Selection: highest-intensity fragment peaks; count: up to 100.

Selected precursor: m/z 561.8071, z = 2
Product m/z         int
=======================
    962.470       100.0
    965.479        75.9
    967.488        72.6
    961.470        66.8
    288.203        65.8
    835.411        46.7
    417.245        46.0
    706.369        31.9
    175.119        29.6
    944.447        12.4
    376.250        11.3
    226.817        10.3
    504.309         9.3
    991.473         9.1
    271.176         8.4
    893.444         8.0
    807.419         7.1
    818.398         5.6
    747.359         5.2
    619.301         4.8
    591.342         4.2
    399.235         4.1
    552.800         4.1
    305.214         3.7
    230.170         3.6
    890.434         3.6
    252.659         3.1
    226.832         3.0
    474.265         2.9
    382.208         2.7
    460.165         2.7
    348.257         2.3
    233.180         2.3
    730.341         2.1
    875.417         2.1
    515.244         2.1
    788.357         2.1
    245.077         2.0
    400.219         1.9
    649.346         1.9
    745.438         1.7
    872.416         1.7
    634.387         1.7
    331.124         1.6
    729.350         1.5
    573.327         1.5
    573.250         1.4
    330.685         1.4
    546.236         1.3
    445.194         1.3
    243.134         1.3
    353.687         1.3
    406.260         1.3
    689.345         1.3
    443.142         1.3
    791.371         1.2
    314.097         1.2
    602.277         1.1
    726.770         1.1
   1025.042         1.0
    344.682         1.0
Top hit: [+304.2071]-AQSDELR [0.99]
Molecular formula: C40[13C]7H80N12[15N]2O17; Theoretical neutral mass: 1121.6001 Da; Explained intensity: 43%; Bonds covered: 6 of 6; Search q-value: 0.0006; Neutral mass: 1121.600 Da; Residues the ladder does not order: none
Annotation: 175.119 -> y1, 243.134 -> int. EL, 245.077 -> int. DE, 271.176 -> y2-NH3, 288.203 -> y2, 305.214 -> intact tag, 331.124 -> int. QSD, 348.257 -> a1, 376.250 -> b1, 399.235 -> y3-H2O, 400.219 -> y3-NH3, 417.245 -> y3, 445.194 -> int. SDEL, 460.165 -> int. QSDE, 504.309 -> b2, 515.244 -> y4-NH3, 552.800 -> parent-H2O^2, 573.327 -> b3-H2O, 591.342 -> b3, 602.277 -> y5-NH3, 619.301 -> y5, 689.345 -> b4-NH3, 706.369 -> b4, 729.350 -> y6-H2O, 730.341 -> y6-NH3, 747.359 -> y6, 807.419 -> a5, 835.411 -> b5

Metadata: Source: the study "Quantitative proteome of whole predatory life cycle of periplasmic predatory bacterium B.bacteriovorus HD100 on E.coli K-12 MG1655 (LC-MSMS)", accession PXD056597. Source organism: Bdellovibrio bacteriovorus HD100. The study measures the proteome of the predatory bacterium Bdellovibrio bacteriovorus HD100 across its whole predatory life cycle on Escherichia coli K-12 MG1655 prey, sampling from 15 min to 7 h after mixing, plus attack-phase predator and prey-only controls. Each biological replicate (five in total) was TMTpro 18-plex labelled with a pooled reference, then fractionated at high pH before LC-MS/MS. Recorded for this sample: strain: HD100 and K-12 MG1655; material: cell pellet; genotype: wild type; medium: Ca/HEPES buffer. The peptides result from digestion with trypsin. The instrument used was Orbitrap Fusion Lumos.